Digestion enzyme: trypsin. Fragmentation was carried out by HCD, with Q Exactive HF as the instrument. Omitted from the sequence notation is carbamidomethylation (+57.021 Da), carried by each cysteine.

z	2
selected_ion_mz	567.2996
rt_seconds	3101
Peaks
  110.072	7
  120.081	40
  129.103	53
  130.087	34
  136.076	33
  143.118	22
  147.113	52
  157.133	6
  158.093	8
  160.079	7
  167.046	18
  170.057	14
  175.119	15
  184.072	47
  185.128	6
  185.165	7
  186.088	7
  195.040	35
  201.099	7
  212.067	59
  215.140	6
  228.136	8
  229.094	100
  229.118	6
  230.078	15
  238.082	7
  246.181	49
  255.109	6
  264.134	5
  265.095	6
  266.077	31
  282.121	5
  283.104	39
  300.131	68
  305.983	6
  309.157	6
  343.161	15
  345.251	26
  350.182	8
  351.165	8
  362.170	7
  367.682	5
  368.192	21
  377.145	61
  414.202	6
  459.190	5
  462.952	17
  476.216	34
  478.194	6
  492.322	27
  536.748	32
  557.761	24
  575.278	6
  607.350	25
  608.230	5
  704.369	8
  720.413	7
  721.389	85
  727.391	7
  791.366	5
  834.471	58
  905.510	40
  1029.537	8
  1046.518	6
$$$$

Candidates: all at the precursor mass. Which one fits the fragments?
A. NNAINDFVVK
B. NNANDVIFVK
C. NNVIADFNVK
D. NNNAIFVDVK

Answer: A
The counts of b and y ions that match are 10 for A, 6 for B, 4 for C and 5 for D.

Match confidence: high
Ions assigned: 147.11 -> y1 | 246.18 -> y2 | 345.25 -> y3 | 492.32 -> y4 | 607.35 -> y5 | 721.39 -> y6 | 834.47 -> y7 | 905.51 -> y8 | 229.09 -> b2 | 300.13 -> b3 | 129.10 -> y1-H2O | 130.09 -> y1-NH3 | 704.37 -> y6-NH3 | 212.07 -> b2-NH3 | 282.12 -> b3-H2O | 283.10 -> b3-NH3 | 201.10 -> a2 | 157.13 -> internal AI-CO | 158.09 -> internal NA-CO | 185.13 -> internal AI | 186.09 -> internal NA | 228.14 -> internal IN | 230.08 -> internal ND | 343.16 -> internal IND | 362.17 -> internal DFV | 377.15 -> internal NDF | 414.20 -> internal AIND | 476.22 -> internal NDFV | 120.08 -> F immonium